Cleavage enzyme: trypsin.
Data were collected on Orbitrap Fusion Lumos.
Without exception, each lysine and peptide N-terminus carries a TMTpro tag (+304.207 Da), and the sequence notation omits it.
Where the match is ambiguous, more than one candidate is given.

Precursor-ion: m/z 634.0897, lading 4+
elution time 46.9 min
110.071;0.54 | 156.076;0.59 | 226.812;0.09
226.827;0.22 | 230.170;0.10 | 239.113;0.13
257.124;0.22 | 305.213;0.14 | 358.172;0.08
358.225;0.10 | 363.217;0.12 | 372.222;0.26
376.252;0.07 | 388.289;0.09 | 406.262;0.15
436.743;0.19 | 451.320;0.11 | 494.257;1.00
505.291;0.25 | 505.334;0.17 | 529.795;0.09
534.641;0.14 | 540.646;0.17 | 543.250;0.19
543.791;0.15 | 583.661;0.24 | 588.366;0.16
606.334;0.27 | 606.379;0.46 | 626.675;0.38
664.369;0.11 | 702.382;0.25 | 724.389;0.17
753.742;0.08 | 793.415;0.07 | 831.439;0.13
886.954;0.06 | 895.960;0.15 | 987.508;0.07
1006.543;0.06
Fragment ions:
y1 +H: 156.076
y2 +T: 257.124
y3 +T: 358.172
y6 +GGA: 543.250
y11(2+): 724.389
y13(2+) +DV: 831.439
y14(2+) +E: 895.960
b1 +T: 406.262
b2 +V: 505.334
b3 +T: 606.379
b4(2+) +H: 372.222
b5(2+) +E: 436.743
b6 +D: 987.508
b6(2+): 494.257
b7(2+) +V: 543.791
b9(3+) +TK: 540.646
b10(3+) +E: 583.661
b11(3+) +E: 626.675
b12(3+) +L: 664.369
b14(3+) +GG: 702.382
y2-H2O: 239.113
y14-H2O(2+): 886.954
b3-H2O: 588.366
b4-H2O(2+): 363.217
imm. H: 110.071
cleaved tag: 305.213
Proposed peptide: TVTHEDVTKEELGGATTH
Confidence in the match: 0.99
Precursor error: -0.8 ppm | Share of listed intensity explained: 78% | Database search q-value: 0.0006 | Protein match: Propionyl-CoA carboxylase beta chain (pccB, Q6MGR4) | Protein's organism: Bdellovibrio bacteriovorus | Order not shown by the fragments: T8-K9